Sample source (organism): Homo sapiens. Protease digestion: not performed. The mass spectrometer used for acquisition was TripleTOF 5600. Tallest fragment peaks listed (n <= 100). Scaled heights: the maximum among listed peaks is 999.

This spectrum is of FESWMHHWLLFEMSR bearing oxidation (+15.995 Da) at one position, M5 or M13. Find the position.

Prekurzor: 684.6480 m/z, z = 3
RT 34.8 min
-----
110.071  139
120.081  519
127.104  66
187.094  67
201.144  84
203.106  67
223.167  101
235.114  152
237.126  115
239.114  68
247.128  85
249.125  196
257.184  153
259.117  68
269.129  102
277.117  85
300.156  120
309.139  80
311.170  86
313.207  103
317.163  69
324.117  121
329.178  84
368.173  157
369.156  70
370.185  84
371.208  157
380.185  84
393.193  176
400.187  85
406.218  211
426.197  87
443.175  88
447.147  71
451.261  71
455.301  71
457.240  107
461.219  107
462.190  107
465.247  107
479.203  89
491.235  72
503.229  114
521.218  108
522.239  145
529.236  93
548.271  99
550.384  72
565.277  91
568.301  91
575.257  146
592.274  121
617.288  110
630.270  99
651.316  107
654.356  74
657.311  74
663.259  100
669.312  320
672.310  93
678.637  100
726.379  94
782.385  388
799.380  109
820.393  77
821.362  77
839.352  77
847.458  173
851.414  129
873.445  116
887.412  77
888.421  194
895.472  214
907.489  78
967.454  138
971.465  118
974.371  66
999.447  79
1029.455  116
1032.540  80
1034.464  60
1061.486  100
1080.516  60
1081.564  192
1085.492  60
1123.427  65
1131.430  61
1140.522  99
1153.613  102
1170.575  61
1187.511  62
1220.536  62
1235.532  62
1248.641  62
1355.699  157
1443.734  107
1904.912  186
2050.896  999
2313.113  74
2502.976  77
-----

Result: site M5, FESWM[Oxidation]HHWLLFEMSR. There is a fit between y5+ at 669.312, y6+ at 782.385 and y7+ at 895.472 and M5, and none between y5+ at 669.312, y6+ at 782.385 and y7+ at 895.472 and M13.

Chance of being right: 0.98
Peaks accounted for:
393.193 y3+
522.239 y4+
669.312 y5+
782.385 y6+
895.472 y7+
1081.564 y8+
1355.699 y10+
888.421 y13++
1904.912 y14+
277.117 b2+
651.316 y5-H2O+
259.117 b2-H2O+
821.362 b12-H2O++
249.125 a2+
678.637 p-H2O+++
110.071 immonium H
120.081 immonium F